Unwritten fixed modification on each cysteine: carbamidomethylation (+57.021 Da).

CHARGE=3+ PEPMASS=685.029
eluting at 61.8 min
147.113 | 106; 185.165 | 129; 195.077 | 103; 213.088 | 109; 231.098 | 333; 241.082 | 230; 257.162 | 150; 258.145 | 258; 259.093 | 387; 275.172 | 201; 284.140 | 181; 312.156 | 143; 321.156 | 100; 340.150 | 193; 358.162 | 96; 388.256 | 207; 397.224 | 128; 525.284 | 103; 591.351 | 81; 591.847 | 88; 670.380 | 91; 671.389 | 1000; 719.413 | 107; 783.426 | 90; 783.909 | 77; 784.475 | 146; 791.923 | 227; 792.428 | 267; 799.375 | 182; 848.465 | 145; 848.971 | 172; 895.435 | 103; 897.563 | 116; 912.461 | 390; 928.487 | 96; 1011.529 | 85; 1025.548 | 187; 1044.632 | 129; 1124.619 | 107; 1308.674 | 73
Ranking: {"EEVINEGTHFLIPWLQK": "99%"}
PTMs: none; Explained intensity: 70%; Bond coverage: 12 of 16; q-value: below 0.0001; Residues whose order the peaks leave open: N5-E6, G7-T8, P13-W14
Matched peaks:
147.113 → y1
231.098 → a2
241.082 → b2-H2O
257.162 → y2-H2O
258.145 → y2-NH3
259.093 → b2
275.172 → y2
284.140 → int(PW)
340.150 → b3-H2O
358.162 → b3
388.256 → y3
397.224 → int(IPW)
525.284 → int(PWLQ)
591.351 → y9++
670.380 → y11++
671.389 → y5
784.475 → y6
791.923 → y13++
792.428 → y13++ isotope
848.465 → y14++
848.971 → y14++ isotope
897.563 → y7
1044.632 → y8

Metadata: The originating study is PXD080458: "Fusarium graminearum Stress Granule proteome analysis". Taxon: Fusarium graminearum. enzyme=trypsin. These spectra were measured on Q Exactive.